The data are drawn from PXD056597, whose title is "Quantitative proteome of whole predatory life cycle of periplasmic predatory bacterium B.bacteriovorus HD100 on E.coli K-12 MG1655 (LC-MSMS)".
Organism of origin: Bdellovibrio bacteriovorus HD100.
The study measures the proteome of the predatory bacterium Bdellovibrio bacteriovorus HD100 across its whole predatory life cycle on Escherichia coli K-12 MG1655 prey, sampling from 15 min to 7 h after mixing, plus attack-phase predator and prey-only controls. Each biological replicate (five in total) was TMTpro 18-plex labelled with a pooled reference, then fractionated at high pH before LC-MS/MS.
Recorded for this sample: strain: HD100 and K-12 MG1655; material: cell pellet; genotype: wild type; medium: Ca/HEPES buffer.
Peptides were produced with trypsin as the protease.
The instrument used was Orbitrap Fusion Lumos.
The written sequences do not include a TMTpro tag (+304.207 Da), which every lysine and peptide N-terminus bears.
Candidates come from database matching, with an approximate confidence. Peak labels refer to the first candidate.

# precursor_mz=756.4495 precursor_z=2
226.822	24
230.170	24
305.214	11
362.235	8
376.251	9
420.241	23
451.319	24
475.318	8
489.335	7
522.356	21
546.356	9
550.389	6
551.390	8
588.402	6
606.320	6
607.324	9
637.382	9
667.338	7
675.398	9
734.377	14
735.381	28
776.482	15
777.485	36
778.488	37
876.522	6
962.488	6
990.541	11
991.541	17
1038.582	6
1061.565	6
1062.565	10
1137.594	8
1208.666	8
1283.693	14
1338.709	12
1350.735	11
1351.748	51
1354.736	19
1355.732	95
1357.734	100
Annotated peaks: 451.319 = y1, 522.356 = y2, 305.214 = cleaved tag, 990.541 = b7, 637.382 = y3, 675.398 = b4, 546.356 = b3, 362.235 = b1, 475.318 = b2
Proposed peptide: GLAESIDAK (weak); alternatively GLAESLDAK (weak)